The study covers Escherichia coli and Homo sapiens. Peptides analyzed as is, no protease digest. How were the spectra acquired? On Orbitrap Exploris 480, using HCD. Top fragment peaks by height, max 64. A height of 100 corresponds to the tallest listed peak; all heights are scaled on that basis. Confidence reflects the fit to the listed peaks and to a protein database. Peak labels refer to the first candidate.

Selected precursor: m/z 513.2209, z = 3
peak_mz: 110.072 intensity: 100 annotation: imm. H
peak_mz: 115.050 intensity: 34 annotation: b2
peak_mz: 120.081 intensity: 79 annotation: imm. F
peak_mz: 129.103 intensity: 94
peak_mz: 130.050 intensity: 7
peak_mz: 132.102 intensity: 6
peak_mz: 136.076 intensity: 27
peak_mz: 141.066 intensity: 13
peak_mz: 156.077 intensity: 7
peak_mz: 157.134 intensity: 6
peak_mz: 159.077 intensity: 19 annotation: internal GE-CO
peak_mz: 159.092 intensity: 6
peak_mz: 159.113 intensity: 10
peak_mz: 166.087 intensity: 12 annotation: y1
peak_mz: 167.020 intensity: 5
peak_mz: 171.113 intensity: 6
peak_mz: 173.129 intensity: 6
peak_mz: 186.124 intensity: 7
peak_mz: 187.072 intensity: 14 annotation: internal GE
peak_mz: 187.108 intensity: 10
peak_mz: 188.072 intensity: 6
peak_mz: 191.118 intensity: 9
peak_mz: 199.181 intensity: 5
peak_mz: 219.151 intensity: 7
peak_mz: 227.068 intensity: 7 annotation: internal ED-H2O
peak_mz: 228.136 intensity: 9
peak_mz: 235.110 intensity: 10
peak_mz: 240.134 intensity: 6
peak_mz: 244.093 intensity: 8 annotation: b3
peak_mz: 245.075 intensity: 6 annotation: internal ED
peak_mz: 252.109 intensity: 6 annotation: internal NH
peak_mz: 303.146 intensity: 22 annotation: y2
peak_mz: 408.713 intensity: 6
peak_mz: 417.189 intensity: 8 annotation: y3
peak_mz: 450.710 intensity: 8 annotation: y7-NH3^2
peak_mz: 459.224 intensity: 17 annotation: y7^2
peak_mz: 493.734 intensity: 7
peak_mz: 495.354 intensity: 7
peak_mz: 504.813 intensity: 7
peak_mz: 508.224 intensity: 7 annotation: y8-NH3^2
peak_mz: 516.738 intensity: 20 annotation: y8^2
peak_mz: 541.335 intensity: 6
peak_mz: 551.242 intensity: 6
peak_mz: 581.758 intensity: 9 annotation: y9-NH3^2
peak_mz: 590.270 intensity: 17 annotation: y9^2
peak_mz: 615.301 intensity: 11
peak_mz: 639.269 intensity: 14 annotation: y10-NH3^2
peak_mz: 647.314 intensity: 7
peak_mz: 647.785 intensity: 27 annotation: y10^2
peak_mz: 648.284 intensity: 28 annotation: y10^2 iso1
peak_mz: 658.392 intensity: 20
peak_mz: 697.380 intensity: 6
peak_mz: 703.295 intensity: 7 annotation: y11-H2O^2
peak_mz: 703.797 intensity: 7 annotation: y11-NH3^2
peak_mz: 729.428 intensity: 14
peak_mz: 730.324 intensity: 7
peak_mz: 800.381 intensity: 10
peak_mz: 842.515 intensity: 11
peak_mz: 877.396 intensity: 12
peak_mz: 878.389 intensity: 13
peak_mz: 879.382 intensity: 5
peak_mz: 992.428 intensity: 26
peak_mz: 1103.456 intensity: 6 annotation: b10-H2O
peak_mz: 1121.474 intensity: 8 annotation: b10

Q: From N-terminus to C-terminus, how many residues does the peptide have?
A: Residue count: 13.

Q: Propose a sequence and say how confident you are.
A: GGEDFDNRMVNHF (0.99)

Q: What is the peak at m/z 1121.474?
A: It is b10 at m/z 1121.474: the first 10 residues (GGEDFDNRMV), charge 1+.

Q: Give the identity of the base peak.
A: The ion at m/z 110.072 is imm. H, corresponding to the immonium ion of histidine.

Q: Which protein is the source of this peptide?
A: Heat shock cognate 71 kDa protein (HSPA8, P11142, Homo sapiens), residues 229 to 241.

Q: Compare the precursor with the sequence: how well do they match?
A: Taking 513.2211 as the calculated m/z, the error equals -0.5 ppm.